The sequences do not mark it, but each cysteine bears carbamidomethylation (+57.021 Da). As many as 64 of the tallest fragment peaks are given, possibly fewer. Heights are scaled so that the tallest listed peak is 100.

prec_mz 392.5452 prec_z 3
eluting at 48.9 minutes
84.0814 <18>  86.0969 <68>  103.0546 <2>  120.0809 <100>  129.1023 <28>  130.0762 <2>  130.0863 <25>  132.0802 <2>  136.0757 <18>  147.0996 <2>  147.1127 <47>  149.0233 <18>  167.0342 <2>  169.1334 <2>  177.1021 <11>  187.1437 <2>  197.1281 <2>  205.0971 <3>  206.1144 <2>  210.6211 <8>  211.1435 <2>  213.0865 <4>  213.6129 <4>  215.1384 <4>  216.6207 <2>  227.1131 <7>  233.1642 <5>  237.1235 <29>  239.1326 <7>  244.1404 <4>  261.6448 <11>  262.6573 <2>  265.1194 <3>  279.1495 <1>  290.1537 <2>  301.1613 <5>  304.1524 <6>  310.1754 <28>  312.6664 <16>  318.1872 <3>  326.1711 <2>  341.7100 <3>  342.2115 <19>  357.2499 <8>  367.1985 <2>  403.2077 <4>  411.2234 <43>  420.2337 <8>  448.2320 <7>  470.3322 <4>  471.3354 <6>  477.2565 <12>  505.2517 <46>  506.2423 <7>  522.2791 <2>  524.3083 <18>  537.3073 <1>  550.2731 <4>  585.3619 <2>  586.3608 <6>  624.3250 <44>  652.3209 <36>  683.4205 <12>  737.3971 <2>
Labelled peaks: [(84.0814, "imm K-17"), (86.0969, "imm L/I"), (120.0809, "imm F"), (129.1023, "y1-18"), (130.0863, "y1-17"), (136.0757, "imm Y"), (147.1127, "y1"), (177.1021, "int(GF-28)"), (187.1437, "int(IT-28)"), (197.1281, "int(IT-18)"), (205.0971, "int(GF)"), (206.1144, "y3^2+"), (215.1384, "int(IT)"), (227.1131, "b2-17"), (237.1235, "int(TY-28)"), (244.1404, "b2"), (262.6573, "y4^2+"), (265.1194, "int(TY)"), (301.1613, "b3"), (310.1754, "y2"), (411.2234, "y3"), (420.2337, "a4"), (448.2320, "b4"), (477.2565, "a5"), (505.2517, "b5"), (524.3083, "y4"), (624.3250, "a6"), (652.3209, "b6")]
First choice: SRGFGFITYK (very high)
Chemical formula: C56H82N14O14; Monoisotopic mass: 1174.6135 Da; Precursor mass error: +0.2 ppm; Backbone bonds with an ion: 8 of 9; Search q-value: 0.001; Protein match: RRM domain-containing protein (DPMN_153994, A0A9D4J5B4); Organism: Dreissena polymorpha; Neutral mass: 1174.614 Da; Termini: one end was not made by the enzyme; Stretches of unproven order: S1-R2

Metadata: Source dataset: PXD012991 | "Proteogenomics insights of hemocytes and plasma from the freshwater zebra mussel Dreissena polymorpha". Sample species: Dreissena polymorpha. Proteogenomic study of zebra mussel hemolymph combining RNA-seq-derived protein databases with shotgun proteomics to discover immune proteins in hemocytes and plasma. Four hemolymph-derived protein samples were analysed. Cleavage enzyme: trypsin. Acquired on Q Exactive.